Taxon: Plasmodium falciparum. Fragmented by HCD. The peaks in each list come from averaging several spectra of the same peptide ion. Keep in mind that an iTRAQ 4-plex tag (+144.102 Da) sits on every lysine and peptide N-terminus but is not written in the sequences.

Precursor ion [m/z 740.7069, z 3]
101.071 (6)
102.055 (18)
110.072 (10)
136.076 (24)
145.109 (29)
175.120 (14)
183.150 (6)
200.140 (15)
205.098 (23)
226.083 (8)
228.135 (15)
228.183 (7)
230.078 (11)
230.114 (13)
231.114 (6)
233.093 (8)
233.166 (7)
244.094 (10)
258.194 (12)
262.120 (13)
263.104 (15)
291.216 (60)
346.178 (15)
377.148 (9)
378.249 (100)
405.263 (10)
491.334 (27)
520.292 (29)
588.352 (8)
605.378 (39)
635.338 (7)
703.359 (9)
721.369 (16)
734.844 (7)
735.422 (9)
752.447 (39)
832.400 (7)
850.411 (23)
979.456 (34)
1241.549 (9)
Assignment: IFDNSEEFDNLFNISK 99%
Modified residues: only the fixed ones | Chemical formula: C95[13C]6H150N22[15N]2O32 | Calculated monoisotopic mass: 2219.0990 Da | Bond coverage: 12 of 15 | Order taken from the database: N4-S5, F8-D9, N10-L11
Fragment annotation: 378.249 y2; 291.216 y1; 752.447 y5; 605.378 y4; 979.456 b7; 520.292 b3; 145.109 intact tag; 491.334 y3; 850.411 b6; 102.055 immonium E; 721.369 b5; 263.104 int FD; 228.135 int NL; 200.140 int NL-CO; 262.120 int FN; 258.194 b1; 230.078 int DN; 405.263 b2; 703.359 b5-H2O; 377.148 int FDN; 1241.549 b9; 735.422 y5-NH3; 588.352 y4-NH3; 832.400 b6-H2O